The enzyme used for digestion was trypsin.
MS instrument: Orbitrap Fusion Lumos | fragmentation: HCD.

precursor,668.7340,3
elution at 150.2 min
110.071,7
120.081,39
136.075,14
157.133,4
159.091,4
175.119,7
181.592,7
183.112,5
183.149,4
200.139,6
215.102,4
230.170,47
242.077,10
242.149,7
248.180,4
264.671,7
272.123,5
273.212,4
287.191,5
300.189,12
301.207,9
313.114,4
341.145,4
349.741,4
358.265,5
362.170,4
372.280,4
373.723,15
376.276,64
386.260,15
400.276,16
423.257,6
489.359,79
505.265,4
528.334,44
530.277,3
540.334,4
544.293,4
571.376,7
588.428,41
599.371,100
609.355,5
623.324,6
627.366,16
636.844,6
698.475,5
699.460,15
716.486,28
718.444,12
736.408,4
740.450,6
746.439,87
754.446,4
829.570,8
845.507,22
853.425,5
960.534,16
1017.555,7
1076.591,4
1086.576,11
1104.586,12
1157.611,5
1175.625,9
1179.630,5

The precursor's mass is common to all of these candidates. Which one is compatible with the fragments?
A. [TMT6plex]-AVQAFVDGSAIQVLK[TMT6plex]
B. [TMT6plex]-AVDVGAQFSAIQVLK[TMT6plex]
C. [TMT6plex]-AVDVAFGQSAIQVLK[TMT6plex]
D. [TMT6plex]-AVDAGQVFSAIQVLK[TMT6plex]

The answer is [TMT6plex]-AVQAFVDGSAIQVLK[TMT6plex], option A.

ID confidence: very strong, 99%
Fragment assignments: [(120.081, "imm. F"), (215.102, "internal VD"), (230.170, "tag ion"), (242.149, "internal IQ"), (272.123, "internal VDG"), (273.212, "a1"), (301.207, "b1"), (358.265, "y1-H2O"), (362.170, "internal FVD"), (372.280, "a2"), (376.276, "y1"), (400.276, "b2"), (489.359, "y2"), (528.334, "b3"), (571.376, "a4"), (588.428, "y3"), (599.371, "b4"), (698.475, "y4-H2O"), (699.460, "y4-NH3"), (716.486, "y4"), (718.444, "a5"), (746.439, "b5"), (829.570, "y5"), (845.507, "b6"), (960.534, "b7"), (1017.555, "b8"), (1076.591, "a9"), (1086.576, "b9-H2O"), (1104.586, "b9"), (1157.611, "b10-H2O"), (1175.625, "b10")]